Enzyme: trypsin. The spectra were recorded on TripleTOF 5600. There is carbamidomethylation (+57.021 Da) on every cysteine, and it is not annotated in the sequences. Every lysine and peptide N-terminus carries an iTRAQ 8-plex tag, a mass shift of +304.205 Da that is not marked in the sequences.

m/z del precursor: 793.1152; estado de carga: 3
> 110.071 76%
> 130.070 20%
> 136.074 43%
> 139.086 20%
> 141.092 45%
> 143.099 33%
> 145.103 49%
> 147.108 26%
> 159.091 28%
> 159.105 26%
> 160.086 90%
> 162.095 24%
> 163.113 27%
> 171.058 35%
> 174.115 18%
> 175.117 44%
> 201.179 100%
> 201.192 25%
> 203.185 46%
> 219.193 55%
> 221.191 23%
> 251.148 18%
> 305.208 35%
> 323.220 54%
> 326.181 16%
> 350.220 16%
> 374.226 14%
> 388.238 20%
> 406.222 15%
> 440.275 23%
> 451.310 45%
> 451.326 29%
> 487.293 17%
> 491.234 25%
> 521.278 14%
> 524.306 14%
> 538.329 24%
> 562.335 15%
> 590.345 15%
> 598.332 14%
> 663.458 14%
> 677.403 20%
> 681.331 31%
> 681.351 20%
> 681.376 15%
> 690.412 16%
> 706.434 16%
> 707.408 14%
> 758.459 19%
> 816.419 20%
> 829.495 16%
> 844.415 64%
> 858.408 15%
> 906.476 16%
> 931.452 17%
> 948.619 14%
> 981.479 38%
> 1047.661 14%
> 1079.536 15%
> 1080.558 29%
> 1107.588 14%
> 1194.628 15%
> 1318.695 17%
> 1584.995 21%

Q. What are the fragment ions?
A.
451.326	y(1) +K
663.458	y(3) +VI
948.619	y(6) +AVD
1047.661	y(7) +V
681.351	b(3) +NFD
844.415	b(4) +Y
981.479	b(5) +H
491.234	b(5)^2+
1080.558	b(6) +V
758.459	y(11)-18^2+
538.329	a(2)
816.419	a(4)
350.220	internal HVL
110.071	immonium H
136.074	immonium Y

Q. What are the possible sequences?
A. NFDYHVLHVAVDVIK, 98%

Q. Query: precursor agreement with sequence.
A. That is an error of -7.5 ppm, since the calculated m/z is 793.1211.

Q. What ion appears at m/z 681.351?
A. You are looking at b(3) at m/z 681.351, which corresponds to the first 3 residues (NFD), charge 1+.

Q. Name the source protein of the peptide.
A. Prostaglandin G/H synthase 1 (Ptgs1, P22437), residues 441 to 455.

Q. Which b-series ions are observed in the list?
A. b3, b4, b5 and b6.